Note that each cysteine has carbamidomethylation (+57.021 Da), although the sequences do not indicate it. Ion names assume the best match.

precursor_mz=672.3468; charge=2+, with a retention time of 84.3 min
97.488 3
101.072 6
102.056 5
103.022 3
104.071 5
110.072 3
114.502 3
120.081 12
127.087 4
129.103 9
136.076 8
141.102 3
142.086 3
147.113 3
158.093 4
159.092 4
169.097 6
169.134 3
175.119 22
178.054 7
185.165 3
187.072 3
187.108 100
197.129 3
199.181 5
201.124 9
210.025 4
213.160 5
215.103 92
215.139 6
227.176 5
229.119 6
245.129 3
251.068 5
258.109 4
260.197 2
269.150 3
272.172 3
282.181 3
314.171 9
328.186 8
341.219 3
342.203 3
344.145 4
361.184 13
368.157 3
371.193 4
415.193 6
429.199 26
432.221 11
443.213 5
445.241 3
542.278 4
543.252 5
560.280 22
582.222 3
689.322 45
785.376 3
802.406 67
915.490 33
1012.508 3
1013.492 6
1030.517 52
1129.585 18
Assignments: 175.119 = y1 +R, 361.184 = y3 +GE, 432.221 = y4 +A, 560.280 = y5 +Q, 689.322 = y6 +E, 802.406 = y7 +I, 915.490 = y8 +I, 1030.517 = y9 +D, 1129.585 = y10 +V, 215.103 = b2 +DV, 314.171 = b3 +V, 429.199 = b4 +D, 542.278 = b5 +I, 158.093 = y1-17, 415.193 = y4-17, 543.252 = y5-17, 785.376 = y7-17, 1012.508 = y9-18, 1013.492 = y9-17, 187.108 = a2, 187.072 = int. GE, 199.181 = int. II-28, 201.124 = int. DI-28, 227.176 = int. II, 229.119 = int. DI, 258.109 = int. EQ, 328.186 = int. VDI, 342.203 = int. DII, 371.193 = int. IEQ, 101.072 = immonium Q, 102.056 = immonium E
Leading candidate: DVVDIIEQAGER
Estimated probability: 99%
Other possibilities: none close
Molecular formula: C56H94N16O22
Calculated monoisotopic mass: 1342.6729 Da
Intensity explained: 81%
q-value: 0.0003
Order not shown by the fragments: D1-V2, G10-E11

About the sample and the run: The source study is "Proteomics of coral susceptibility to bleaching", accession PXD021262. The sample: organism: Montipora capitata; material: coral tissue and skeletal matrix. The proteins had been digested by trypsin. How were the spectra acquired? On Q Exactive, using HCD.